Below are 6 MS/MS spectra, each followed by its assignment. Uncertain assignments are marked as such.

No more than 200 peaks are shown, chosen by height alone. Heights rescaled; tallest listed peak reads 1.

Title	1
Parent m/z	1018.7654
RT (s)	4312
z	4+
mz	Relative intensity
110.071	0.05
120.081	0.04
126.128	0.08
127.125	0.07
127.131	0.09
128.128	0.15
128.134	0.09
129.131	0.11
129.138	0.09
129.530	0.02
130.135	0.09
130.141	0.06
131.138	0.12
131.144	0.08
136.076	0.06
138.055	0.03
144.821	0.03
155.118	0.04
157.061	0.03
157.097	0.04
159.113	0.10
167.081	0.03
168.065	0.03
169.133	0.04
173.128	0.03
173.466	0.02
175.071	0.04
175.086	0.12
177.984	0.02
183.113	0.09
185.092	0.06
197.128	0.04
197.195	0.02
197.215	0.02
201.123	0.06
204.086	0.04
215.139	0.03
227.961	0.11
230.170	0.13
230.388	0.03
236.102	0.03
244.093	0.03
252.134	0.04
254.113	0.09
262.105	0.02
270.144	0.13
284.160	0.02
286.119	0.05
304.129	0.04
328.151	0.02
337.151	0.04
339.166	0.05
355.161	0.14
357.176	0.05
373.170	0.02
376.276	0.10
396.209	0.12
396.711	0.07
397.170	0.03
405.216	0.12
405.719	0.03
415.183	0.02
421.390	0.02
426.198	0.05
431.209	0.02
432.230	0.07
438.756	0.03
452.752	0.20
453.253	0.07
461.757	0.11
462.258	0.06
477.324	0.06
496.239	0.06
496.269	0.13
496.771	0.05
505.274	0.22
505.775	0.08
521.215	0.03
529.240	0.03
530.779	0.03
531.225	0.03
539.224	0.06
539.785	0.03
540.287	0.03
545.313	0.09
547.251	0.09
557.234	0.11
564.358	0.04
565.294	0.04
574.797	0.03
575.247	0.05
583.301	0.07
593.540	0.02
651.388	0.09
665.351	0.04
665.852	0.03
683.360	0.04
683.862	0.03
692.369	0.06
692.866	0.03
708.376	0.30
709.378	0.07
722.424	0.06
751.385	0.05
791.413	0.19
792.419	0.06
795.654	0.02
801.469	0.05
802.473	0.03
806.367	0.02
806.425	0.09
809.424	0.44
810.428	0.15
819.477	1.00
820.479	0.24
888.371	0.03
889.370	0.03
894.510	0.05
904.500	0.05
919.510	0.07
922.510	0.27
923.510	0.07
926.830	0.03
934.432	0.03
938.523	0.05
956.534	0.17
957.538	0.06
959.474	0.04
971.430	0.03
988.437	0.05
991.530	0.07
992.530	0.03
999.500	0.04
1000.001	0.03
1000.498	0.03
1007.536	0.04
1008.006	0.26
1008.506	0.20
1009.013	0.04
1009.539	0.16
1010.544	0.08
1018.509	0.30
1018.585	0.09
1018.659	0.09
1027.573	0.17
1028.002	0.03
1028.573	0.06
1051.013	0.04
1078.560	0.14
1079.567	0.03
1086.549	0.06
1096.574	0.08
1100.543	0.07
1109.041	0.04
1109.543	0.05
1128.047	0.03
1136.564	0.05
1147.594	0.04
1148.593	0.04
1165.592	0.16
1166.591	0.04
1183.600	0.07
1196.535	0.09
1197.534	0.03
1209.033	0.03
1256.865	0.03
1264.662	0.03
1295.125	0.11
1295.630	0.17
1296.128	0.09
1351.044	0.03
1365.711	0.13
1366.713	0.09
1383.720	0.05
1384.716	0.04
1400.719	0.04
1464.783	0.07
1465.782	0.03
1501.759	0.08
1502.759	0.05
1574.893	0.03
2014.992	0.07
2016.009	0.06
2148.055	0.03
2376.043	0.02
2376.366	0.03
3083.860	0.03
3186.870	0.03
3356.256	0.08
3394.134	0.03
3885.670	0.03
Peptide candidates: unidentified

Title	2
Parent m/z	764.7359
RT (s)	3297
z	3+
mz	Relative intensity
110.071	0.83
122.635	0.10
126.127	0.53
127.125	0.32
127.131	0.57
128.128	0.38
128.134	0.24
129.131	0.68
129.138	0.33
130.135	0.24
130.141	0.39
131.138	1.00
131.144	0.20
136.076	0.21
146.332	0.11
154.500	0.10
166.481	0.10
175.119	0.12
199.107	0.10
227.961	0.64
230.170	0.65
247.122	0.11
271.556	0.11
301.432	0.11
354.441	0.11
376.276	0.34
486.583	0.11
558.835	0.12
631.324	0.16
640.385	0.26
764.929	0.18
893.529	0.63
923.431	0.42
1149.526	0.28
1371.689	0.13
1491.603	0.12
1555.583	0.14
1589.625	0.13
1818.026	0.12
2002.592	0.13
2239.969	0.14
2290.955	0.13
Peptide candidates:
1) (tmt)-ENASYEPELHPGVTYK(tmt) (0.90)
Calculated monoisotopic mass: 2291.1840 Da
Mass error: +0.8 ppm
Matched intensity: 73%
Cleavages seen: 6 of 15
Taxon: Drosophila melanogaster
Residues whose order the peaks leave open: E1-S4, Y5-E6, P7-E8, L9-H10, P11-V13, T14-Y15
Fragment matches:
ion	m/z
imm. H	110.07
tag reporter	126.13
tag reporter	127.13
tag reporter	127.13
tag reporter	128.13
tag reporter	128.13
tag reporter	129.13
tag reporter	129.14
tag reporter	130.14
tag reporter	130.14
tag reporter	131.14
tag reporter	131.14
imm. Y	136.08
whole tag	230.17
y1	376.28
b4	631.32
y3	640.39
y6	893.53
b6	923.43
b8	1149.53

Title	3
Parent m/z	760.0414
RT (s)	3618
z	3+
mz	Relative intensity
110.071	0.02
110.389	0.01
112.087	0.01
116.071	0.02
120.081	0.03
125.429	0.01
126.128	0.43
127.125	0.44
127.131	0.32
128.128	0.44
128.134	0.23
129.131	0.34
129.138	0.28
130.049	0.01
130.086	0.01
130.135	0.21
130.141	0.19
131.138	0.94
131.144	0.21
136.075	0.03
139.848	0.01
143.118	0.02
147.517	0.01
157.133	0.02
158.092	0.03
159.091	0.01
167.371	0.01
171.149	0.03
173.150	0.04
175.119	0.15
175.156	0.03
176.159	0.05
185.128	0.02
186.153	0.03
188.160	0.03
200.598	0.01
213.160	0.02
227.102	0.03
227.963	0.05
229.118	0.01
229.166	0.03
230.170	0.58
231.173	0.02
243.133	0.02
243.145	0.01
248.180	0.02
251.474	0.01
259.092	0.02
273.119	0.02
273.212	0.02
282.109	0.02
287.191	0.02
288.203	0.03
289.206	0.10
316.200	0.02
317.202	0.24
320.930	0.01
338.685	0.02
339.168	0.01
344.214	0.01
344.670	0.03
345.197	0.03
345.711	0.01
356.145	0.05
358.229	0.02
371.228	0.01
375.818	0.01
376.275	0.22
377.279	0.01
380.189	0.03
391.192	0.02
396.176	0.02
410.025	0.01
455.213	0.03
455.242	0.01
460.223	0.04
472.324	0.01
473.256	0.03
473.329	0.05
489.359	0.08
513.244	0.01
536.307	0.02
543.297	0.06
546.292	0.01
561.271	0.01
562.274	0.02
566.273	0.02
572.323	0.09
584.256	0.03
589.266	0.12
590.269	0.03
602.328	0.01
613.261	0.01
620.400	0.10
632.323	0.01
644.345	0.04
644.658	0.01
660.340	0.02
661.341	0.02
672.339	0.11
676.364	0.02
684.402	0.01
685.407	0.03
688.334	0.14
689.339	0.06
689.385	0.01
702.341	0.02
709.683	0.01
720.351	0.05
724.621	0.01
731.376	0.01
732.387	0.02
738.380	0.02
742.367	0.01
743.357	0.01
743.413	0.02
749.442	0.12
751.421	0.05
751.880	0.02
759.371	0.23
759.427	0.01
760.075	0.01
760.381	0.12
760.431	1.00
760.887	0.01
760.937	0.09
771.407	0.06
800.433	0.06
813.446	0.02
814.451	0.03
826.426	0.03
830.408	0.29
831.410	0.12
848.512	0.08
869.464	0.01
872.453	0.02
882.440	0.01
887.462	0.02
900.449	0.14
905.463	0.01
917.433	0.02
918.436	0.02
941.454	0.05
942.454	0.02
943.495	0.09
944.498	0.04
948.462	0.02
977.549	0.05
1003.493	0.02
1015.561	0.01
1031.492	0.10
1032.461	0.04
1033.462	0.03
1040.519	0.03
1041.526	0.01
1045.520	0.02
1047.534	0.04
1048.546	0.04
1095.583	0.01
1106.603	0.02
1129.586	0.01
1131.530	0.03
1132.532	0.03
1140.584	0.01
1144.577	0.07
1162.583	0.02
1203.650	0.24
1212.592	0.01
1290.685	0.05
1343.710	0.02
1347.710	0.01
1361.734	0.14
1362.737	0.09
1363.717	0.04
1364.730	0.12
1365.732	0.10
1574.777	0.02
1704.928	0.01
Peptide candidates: unassigned

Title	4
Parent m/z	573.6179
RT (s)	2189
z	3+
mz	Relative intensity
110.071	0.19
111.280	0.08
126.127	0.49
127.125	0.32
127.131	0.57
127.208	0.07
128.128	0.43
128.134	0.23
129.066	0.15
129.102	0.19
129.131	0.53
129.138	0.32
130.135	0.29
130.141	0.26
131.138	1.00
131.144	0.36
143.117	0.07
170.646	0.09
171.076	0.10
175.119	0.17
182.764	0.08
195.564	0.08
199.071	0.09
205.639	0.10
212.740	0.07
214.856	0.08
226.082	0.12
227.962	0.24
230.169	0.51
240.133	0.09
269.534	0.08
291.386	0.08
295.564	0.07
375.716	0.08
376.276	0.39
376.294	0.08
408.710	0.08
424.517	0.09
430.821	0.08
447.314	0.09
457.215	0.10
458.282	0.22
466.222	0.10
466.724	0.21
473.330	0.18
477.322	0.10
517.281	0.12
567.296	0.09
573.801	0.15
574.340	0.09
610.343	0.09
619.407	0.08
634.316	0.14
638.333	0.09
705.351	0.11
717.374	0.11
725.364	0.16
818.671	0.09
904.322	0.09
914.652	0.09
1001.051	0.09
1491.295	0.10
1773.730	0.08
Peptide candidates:
1) (tmt)-SSYASSTTASSTSPR (0.90)
Calculated monoisotopic mass: 1717.8322 Da
Mass error: -0.2 ppm
Matched intensity: 55%
Cleavages seen: 6 of 14
Taxon: Drosophila melanogaster
Residues whose order the peaks leave open: S1-Y3, S6-T8, S10-P14
Fragment matches:
ion	m/z
tag reporter	126.13
tag reporter	127.13
tag reporter	127.13
tag reporter	128.13
tag reporter	128.13
tag reporter	129.13
tag reporter	129.14
tag reporter	130.14
tag reporter	130.14
tag reporter	131.14
tag reporter	131.14
y1	175.12
whole tag	230.17
b3	567.30
a4	610.34
y6	634.32
b4	638.33
y7	705.35
b5	725.36

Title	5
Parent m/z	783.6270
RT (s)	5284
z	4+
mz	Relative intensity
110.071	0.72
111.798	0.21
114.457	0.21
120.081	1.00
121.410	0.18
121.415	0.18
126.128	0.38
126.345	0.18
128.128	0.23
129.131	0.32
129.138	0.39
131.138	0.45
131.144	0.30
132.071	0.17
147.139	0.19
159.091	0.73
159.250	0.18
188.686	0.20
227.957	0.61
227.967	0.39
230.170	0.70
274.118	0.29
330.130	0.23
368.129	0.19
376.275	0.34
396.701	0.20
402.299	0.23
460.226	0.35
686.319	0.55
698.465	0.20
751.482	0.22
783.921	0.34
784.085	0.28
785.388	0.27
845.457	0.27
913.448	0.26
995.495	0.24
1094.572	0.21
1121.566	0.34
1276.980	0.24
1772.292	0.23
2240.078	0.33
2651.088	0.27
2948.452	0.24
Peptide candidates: no confident match

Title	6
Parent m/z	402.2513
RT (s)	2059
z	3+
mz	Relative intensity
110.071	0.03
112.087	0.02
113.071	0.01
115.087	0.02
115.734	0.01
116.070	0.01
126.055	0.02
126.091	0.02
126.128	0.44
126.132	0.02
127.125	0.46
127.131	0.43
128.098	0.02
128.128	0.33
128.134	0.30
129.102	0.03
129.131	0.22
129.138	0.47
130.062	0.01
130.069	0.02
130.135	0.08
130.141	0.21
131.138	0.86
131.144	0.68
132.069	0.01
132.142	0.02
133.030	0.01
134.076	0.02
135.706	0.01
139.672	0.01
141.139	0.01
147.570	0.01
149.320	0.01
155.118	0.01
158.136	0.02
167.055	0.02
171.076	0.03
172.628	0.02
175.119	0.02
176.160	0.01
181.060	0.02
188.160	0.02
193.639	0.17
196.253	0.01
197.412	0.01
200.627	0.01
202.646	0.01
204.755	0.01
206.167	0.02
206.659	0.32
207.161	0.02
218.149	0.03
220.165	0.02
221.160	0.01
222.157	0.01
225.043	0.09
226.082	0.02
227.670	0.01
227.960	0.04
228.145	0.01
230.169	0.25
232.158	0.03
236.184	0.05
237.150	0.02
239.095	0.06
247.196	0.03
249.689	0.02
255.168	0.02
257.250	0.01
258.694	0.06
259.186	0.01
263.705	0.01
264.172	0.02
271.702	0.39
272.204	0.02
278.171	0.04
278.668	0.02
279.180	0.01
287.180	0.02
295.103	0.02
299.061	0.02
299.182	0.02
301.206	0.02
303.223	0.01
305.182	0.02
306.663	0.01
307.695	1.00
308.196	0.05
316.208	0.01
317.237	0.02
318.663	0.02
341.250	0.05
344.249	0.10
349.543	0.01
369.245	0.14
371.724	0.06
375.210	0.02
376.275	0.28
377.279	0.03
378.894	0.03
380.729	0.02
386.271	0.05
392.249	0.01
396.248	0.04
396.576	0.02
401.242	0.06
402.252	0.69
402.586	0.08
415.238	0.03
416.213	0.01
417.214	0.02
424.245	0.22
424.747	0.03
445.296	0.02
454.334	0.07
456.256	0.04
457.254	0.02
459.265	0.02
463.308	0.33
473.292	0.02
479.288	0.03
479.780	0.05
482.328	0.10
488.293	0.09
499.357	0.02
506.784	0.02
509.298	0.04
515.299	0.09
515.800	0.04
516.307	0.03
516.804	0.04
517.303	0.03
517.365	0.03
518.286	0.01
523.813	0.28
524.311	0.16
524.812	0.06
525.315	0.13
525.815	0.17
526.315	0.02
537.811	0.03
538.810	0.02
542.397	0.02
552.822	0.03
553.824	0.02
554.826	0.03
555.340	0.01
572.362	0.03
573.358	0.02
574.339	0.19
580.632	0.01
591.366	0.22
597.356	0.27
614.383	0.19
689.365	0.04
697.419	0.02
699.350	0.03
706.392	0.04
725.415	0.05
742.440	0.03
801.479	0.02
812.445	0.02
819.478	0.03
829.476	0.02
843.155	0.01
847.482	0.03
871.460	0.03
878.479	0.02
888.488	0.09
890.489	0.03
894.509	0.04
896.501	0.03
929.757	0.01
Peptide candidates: no confident match

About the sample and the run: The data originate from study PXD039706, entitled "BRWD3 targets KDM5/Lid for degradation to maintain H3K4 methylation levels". Origin (species): Drosophila melanogaster. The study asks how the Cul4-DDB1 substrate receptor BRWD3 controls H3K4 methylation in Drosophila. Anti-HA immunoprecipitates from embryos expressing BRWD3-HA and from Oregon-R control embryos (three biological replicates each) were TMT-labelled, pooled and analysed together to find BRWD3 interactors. The digestion used trypsin. The peptide ions were fragmented by HCD; the mass spectrometer was Orbitrap Fusion.